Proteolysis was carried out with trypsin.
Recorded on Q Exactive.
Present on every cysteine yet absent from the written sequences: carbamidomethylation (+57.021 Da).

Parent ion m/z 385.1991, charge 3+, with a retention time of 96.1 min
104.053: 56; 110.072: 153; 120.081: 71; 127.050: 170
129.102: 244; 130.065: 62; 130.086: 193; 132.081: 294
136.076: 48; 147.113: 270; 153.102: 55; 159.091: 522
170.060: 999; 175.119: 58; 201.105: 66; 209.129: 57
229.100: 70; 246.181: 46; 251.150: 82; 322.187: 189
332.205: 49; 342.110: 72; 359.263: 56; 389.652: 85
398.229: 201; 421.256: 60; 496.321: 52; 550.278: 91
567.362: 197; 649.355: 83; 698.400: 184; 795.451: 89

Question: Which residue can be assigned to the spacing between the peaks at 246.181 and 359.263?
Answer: The gap amounts to 113.082; the matching residue is leucine or isoleucine (L/I) at residue mass 113.084.

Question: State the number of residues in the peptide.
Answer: Residue count: 10.

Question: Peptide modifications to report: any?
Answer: No reportable modification.

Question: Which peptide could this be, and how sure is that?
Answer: WGDPMAHLVK [very high, 99%]

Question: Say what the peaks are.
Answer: {"y1 +K": 147.11, "y2 +V": 246.18, "y3 +L": 359.26, "y4 +H": 496.32, "y5 +A": 567.36, "y6 +M": 698.40, "y7 +P": 795.45, "y7^2": 398.23, "y1-H2O": 129.10, "y1-NH3": 130.09, "PM-CO internal": 201.11, "PM internal": 229.10, "HL internal": 251.15, "AHL internal": 322.19, "AHLV internal": 421.26, "PMAHL internal": 550.28, "imm(M)": 104.05, "imm(H)": 110.07, "imm(W)": 159.09}

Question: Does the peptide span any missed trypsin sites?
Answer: Count: 0.